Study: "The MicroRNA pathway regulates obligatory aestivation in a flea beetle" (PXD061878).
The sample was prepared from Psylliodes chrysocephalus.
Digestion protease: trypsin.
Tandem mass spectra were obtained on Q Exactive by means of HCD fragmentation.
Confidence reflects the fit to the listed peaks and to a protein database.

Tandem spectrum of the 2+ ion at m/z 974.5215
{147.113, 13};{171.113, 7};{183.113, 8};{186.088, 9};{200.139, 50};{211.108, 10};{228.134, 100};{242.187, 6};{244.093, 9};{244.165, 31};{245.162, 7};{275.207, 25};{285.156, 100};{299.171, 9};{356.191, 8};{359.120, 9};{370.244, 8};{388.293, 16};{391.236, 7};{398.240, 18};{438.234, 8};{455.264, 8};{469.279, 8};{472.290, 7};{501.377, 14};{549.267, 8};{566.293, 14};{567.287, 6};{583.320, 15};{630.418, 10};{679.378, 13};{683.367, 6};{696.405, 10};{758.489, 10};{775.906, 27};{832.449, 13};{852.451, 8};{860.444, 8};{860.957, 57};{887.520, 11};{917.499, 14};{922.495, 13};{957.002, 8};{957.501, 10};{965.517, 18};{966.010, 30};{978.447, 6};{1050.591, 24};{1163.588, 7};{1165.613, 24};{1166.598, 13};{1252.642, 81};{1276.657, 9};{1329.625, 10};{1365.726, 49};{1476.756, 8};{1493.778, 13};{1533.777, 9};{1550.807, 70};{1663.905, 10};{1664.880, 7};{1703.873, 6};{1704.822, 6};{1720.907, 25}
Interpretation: NLGLGQLSDYEQELLKK (0.99)
Modified residues: none; Calculated monoisotopic mass: 1947.0313 Da; Backbone bonds with an ion: 15 of 16; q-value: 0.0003; Precursor neutral mass: 1947.028 Da
Peak identities: 147.113 (y1 +K), 275.207 (y2 +K), 388.293 (y3 +L), 501.377 (y4 +L), 630.418 (y5 +E), 887.520 (y7 +EQ), 1050.591 (y8 +Y), 1165.613 (y9 +D), 1252.642 (y10 +S), 1365.726 (y11 +L), 683.367 (y11²⁺), 1493.778 (y12 +Q), 1550.807 (y13 +G), 775.906 (y13²⁺), 1663.905 (y14 +L), 832.449 (y14²⁺), 1720.907 (y15 +G), 860.957 (y15²⁺), 917.499 (y16²⁺ +L), 228.134 (b2 +NL), 285.156 (b3 +G), 398.240 (b4 +L), 455.264 (b5 +G), 583.320 (b6 +Q), 696.405 (b7 +L), 1476.756 (y12-NH3), 1533.777 (y13-NH3), 1703.873 (y15-NH3), 852.451 (y15-NH3²⁺), 211.108 (b2-NH3), 438.234 (b5-NH3), 566.293 (b6-NH3), 679.378 (b7-NH3), 200.139 (a2), 370.244 (a4), 965.517 (p-H2O²⁺), 966.010 (p-NH3²⁺), 171.113 (internal-LG), 186.088 (internal-GQ), 242.187 (internal-LK), 299.171 (internal-LGQ), 356.191 (internal-GLGQ)